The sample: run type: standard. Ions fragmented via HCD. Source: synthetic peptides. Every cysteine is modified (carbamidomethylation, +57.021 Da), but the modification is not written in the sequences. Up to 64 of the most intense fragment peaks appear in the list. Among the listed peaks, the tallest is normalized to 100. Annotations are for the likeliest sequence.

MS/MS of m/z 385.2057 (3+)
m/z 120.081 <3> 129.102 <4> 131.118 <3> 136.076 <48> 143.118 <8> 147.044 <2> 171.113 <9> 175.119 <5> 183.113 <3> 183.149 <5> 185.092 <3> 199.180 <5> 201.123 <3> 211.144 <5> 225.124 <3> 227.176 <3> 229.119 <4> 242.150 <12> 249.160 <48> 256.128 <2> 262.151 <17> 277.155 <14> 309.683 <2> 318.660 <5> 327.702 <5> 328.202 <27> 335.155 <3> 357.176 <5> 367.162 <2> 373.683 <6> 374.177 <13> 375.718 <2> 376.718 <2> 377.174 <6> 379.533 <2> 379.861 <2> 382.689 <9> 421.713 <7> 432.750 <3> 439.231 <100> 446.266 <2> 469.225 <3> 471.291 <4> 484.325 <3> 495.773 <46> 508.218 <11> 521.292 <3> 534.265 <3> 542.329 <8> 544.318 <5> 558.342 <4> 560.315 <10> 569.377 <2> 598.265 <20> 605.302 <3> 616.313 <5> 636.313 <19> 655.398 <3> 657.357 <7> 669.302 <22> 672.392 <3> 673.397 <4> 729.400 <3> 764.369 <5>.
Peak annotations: 175.119 is y1 +R; 262.151 is y2 +S; 377.174 is y3 +D; 508.218 is y4 +M; 636.313 is y5 +K; 318.660 is y5++; 764.369 is y6 +Q; 382.689 is y6++; 439.231 is y7++ +L; 495.773 is y8++ +L; 277.155 is b2 +YL; 373.683 is y6-H2O++; 374.177 is y6-NH3++; 249.160 is a2; 379.533 is parent-NH3+++; 199.180 is int LL-CO; 227.176 is int LL; 242.150 is int LQ; 136.076 is immonium Y
Putative peptide: YLLQKMDSR (confidence 99%)
Molecular formula: C50H84N14O15S; Theoretical neutral mass: 1152.5961 Da; Explained intensity: 61%